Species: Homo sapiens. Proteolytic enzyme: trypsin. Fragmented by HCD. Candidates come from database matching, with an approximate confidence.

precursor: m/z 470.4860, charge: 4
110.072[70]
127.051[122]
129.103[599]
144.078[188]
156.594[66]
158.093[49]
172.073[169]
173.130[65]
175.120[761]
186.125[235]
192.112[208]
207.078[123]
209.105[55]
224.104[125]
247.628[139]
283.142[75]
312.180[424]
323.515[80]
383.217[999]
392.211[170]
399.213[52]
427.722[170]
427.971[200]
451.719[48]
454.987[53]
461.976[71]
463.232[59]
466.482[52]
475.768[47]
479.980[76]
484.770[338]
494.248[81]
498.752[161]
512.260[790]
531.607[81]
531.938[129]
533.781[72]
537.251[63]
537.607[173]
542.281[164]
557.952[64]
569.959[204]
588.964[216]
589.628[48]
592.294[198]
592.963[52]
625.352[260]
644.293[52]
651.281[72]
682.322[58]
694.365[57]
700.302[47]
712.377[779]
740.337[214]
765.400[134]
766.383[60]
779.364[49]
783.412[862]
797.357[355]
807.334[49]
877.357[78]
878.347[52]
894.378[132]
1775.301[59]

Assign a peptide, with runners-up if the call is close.
NGPERGGQDGKASLEAHR
Estimated probability: 99%

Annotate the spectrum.
175.12: y1
312.18: y2
156.59: y2²⁺
383.22: y3
192.11: y3²⁺
512.26: y4
712.38: y6
783.41: y7
392.21: y7²⁺
484.77: y9²⁺
323.52: y9³⁺
542.28: y10²⁺
537.61: y15³⁺
569.96: y16³⁺
427.72: y16⁴⁺
588.96: y17³⁺
172.07: b2
158.09: y1-NH3
494.25: y4-H2O
247.63: y4-H2O²⁺
694.37: y6-H2O
765.40: y7-H2O
766.38: y7-NH3
475.77: y9-H2O²⁺
894.38: b9-NH3
144.08: a2
186.13: internal GK
209.11: internal AH
399.21: internal RGGQ
110.07: H immonium
427.97: y16⁴⁺ 13C